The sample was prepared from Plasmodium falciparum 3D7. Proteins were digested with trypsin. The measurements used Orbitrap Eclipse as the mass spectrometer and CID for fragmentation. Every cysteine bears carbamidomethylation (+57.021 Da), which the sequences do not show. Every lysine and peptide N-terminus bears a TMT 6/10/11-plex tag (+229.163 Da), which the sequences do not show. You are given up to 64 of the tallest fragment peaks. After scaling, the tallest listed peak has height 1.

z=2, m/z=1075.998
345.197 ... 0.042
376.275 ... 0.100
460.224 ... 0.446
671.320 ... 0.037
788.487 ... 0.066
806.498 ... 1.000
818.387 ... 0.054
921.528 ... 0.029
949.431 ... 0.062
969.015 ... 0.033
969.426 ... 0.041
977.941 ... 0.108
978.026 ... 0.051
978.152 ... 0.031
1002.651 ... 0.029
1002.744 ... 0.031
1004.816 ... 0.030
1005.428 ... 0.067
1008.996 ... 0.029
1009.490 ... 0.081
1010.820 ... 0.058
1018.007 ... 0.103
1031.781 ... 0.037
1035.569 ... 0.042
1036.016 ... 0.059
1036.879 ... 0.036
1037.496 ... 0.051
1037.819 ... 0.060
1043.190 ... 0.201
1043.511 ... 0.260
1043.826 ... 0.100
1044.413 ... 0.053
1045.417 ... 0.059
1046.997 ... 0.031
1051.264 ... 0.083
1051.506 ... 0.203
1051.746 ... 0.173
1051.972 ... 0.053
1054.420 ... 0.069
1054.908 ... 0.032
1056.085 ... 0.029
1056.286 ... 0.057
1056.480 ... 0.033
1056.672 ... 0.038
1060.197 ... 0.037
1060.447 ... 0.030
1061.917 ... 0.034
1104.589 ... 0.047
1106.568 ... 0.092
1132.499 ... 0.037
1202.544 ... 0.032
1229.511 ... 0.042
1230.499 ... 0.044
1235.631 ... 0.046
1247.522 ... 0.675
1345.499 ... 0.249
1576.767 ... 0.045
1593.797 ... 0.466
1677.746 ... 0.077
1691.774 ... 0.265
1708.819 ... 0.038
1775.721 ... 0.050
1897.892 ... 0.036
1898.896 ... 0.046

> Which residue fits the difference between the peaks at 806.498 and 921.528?
Gap: 115.030 | Match: aspartate (D) | Residue mass: 115.027

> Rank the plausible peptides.
DDPNFMS(+79.97)NDPSFVK
ID confidence: 99%

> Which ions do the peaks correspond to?
y5 806.498
b9-H3PO4 1247.522
y12-H3PO4 1593.797
b2 460.224
y12 1691.774
b9 1345.499
y1 376.275
b13-H3PO4 1677.746
y5-H2O 788.487
b6 949.431
b5 818.387
b13 1775.721
y8-H3PO4 1104.589
y9-H3PO4 1235.631
y7 1035.569
b1 345.197
y13-H3PO4 1708.819
b4 671.320
b8-H3PO4 1132.499
y6 921.528